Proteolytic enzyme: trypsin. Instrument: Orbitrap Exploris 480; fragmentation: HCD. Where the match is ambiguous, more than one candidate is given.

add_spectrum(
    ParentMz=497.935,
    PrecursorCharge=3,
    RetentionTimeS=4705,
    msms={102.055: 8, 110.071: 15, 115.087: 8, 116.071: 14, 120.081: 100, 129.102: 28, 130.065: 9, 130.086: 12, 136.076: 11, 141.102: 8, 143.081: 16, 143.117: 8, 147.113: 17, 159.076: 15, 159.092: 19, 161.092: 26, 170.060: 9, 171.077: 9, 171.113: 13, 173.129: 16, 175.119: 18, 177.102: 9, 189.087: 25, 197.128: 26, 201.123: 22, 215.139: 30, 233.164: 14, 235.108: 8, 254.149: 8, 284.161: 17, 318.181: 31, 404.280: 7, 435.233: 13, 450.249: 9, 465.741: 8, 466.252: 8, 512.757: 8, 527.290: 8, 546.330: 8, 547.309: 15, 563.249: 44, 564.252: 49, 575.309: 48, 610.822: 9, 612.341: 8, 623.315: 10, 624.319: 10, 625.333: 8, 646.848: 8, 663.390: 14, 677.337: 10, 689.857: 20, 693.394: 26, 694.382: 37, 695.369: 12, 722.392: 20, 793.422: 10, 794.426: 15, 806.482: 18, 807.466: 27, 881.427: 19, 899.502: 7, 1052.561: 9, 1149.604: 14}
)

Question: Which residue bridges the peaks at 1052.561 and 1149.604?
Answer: The match is proline (P): gap 97.043, residue mass 97.053.

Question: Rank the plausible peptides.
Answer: ISAAPSDKFTIWR (99%)

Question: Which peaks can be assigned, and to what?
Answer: 120.081 -> imm(F), 159.092 -> imm(W), 173.129 -> a2, 175.119 -> y1, 201.123 -> b2, 254.149 -> b3-H2O, 527.290 -> b6, 575.309 -> y9(2+), 610.822 -> y10(2+), 689.857 -> y12(2+), 722.392 -> y5, 1052.561 -> y8, 1149.604 -> y9

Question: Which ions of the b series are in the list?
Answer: b2 and b6.

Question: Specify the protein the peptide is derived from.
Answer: HTH-type transcriptional regulator TtuA (pRL120457, Q1M407, Rhizobium johnstonii), residues 145 to 157; number of other genes with the same peptide: 9.

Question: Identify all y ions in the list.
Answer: y1, y5, y8, y9, y10 and y12.

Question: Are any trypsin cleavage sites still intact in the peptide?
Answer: n = 1; after K8.